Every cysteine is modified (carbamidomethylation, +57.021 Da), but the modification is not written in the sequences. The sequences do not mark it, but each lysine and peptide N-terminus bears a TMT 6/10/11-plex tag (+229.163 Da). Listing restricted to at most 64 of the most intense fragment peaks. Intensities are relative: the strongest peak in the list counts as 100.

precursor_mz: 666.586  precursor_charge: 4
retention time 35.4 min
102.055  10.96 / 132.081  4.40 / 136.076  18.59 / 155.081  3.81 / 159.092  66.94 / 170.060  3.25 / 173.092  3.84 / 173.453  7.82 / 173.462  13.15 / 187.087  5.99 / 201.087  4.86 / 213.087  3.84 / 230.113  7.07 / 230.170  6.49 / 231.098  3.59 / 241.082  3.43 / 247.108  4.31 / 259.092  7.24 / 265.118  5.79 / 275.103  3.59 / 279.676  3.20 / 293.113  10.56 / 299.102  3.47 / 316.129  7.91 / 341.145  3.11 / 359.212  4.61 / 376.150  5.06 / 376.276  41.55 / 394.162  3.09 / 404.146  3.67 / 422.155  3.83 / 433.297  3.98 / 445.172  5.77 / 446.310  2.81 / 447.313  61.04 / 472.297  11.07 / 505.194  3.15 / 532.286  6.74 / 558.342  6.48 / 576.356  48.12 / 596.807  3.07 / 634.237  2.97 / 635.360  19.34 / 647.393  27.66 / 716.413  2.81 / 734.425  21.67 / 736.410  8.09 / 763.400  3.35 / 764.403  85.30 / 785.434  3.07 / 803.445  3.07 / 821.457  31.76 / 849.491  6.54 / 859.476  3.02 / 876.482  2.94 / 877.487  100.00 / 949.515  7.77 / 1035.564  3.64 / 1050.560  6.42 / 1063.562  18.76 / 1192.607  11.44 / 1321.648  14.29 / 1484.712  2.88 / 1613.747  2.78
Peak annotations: 376.276 y1+, 447.313 y2+, 576.356 y3+, 647.393 y4+, 734.425 y5+, 821.457 y6+, 949.515 y7+, 1050.560 y8+, 359.212 b1+, 472.297 b2+, 635.360 b3+, 764.403 b4+, 877.487 b5+, 1063.562 b6+, 1192.607 b7+, 1321.648 b8+, 1484.712 b9+, 1613.747 b10+, 558.342 y3-H2O+, 279.676 y3-H2O++, 716.413 y5-H2O+, 803.445 y6-H2O+, 859.476 b5-H2O+, 736.410 a4+, 849.491 a5+, 1035.564 a6+, 173.092 AE-CO internal, 201.087 AE internal, 213.087 ET-H2O internal, 230.113 TQ internal, 231.098 ET internal, 241.082 EE-H2O internal, 259.092 EE internal, 265.118 YE-CO internal, 275.103 YE-H2O internal, 293.113 YE internal, 316.129 WE internal, 376.150 YET-H2O internal, 394.162 YET internal, 404.146 EEY-H2O internal, 422.155 EEY internal, 445.172 WEE internal, 102.055 Imm-E, 136.076 Imm-Y, 159.092 Imm-W, 230.170 tag ion
Matches:
- ELYELWEEYETQSSAEAK | 99%
Theoretical neutral mass: 2662.3056 Da
Intensity explained: 90%
Backbone bonds with an ion: 17 of 17
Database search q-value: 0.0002
Protein's organism: Homo sapiens

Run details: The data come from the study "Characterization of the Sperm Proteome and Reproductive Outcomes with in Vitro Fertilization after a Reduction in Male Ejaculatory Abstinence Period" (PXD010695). The sample derives from Homo sapiens. The sample: material: sperm from semen; clinical group: normal. Digestion was done with trypsin. The fragmentation method was HCD, and the measurements were made on Orbitrap Fusion.